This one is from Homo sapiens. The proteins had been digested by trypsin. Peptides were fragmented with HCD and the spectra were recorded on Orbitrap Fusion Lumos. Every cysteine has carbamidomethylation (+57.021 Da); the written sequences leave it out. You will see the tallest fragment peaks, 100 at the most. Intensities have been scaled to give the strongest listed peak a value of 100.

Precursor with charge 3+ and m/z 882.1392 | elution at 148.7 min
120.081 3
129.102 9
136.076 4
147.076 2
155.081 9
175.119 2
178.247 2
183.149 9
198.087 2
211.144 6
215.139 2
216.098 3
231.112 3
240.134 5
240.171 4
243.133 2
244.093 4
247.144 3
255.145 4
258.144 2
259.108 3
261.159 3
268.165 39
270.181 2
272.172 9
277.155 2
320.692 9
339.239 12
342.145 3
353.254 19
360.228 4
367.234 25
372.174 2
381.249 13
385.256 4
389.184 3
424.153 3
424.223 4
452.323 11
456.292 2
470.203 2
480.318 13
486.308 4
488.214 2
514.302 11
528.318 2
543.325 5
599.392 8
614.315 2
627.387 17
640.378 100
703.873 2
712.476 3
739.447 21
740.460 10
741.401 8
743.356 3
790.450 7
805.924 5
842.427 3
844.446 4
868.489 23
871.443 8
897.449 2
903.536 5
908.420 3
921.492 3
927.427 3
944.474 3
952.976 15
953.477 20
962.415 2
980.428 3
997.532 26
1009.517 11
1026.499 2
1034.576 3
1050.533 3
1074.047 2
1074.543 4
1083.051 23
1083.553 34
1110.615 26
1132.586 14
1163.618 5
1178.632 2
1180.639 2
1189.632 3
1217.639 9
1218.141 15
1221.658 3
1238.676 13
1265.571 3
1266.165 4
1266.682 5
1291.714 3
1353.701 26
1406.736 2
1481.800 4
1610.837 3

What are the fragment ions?
y1 175.119
y2 272.172
y3 385.256
y4 456.292
y5 543.325
y6 640.378
y6²⁺ 320.692
y7 739.447
y8 868.489
y9 997.532
y10 1110.615
y11 1238.676
y12 1353.701
y13 1481.800
y13²⁺ 741.401
y14 1610.837
y14²⁺ 805.924
y15²⁺ 871.443
y16²⁺ 952.976
y17²⁺ 1009.517
y18²⁺ 1083.051
y19²⁺ 1132.586
y21²⁺ 1217.639
y22²⁺ 1266.165
y22³⁺ 844.446
b2 211.144
b3 268.165
b4 381.249
b5 480.318
b6 627.387
b8 903.536
b9 1034.576
b10 1163.618
b11 1291.714
b12 1406.736
b12²⁺ 703.873
y2-NH3 255.145
y11-NH3 1221.658
y18-H2O²⁺ 1074.047
y18-NH3²⁺ 1074.543
b16-H2O²⁺ 944.474
a2 183.149
a3 240.171
a4 353.254
a5 452.323
a6 599.392
internal PG 155.081
internal LE-CO 215.139
internal N(deam)Q-CO 216.098
internal EK-H2O 240.134
internal LE 243.133
internal N(deam)Q 244.093
internal VF 247.144
internal EK 258.144
internal FL 261.159
internal GLV 270.181
internal LY 277.155
internal LVF 360.228
internal PGLV 367.234
internal LEE 372.174
internal MEK 389.184
internal YME 424.153
internal FLY 424.223
internal PGLVF 514.302
imm(F) 120.081
imm(Y) 136.076
y16²⁺ 13C 953.477
y18²⁺ 13C 1083.553
y21²⁺ 13C 1218.141

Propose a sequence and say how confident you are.
LPGLVFLYMEKN(deam)QLEEVPSALPR 99%